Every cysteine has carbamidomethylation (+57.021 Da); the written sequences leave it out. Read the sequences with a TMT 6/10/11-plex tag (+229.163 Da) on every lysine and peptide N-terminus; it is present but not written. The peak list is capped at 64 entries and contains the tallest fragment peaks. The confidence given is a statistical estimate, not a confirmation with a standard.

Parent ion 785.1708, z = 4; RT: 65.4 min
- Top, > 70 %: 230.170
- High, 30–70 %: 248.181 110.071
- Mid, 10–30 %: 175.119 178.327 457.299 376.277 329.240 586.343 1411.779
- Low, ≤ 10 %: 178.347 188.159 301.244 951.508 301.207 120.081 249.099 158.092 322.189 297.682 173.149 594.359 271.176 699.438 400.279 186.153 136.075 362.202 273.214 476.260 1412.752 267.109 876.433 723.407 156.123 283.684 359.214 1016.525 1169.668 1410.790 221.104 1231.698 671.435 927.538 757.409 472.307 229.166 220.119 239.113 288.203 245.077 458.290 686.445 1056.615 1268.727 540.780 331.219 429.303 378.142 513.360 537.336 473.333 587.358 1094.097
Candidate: VQHELDEAEERADIAESQVNKLR - highly likely
Mods: only the fixed ones; Formula: C127[13C]8H223N37[15N]2O46; Calculated mass: 3136.6518 Da; Mass error: +0.7 ppm; Matched intensity: 49%; Bonds covered: 10 of 22; Measured neutral mass: 3136.654 Da; Order taken from the database: L5-D6, A8-D13, I14-E16, S17-K21
Fragment annotation:
110.071 H immonium
158.092 y1-NH3
175.119 y1
230.170 cleaved tag
271.176 y2-NH3
288.203 y2
297.682 b3^2+
301.244 a1
329.240 b1
362.202 b4^2+
429.303 a2
457.299 b2
476.260 b6^2+
537.336 y7^2+
540.780 b7^2+
594.359 b3
699.438 QVNK internal
723.407 b4
876.433 b13^2+
951.508 b6
1094.097 y17^2+

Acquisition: Organism of origin: Homo sapiens. Sample conditions: material: lower extremity artery. Peptides were produced with trypsin as the protease. Spectra were recorded on TripleTOF 5600 using HCD fragmentation.